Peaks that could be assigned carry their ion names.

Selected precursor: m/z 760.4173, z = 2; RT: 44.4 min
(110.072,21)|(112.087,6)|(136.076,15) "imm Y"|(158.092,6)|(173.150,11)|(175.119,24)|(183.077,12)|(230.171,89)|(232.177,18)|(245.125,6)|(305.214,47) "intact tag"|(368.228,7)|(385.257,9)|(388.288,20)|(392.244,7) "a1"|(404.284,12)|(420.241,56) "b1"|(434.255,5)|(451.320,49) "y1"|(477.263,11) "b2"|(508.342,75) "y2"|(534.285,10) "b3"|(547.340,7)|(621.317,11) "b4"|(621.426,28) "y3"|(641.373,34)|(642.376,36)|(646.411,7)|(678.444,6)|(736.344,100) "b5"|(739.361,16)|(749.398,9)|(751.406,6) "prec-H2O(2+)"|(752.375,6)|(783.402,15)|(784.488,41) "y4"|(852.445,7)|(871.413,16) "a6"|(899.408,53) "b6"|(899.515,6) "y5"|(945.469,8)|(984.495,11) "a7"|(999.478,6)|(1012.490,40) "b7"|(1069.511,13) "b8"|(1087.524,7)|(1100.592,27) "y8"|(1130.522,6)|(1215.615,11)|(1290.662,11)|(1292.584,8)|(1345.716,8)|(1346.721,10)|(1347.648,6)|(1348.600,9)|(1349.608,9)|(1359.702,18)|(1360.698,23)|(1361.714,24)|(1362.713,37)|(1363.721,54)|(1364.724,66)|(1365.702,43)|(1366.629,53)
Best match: (tmtpro)-DGGSDYLGK(tmtpro) (secure, 99%)
Chemical formula: C54[13C]14H108N12[15N]4O22
Monoisotopic mass: 1518.8175 Da
Precursor error: +1.7 ppm
Explained intensity: 44%
Neutral mass: 1518.820 Da

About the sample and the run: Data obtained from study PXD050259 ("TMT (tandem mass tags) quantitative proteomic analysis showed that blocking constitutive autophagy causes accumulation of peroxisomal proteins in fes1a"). The sample was sourced from Arabidopsis thaliana. Experimental condition: material: seedlings; medium: MS solid medium. Proteins were proteolysed with trypsin. Setup: Q Exactive HF, HCD.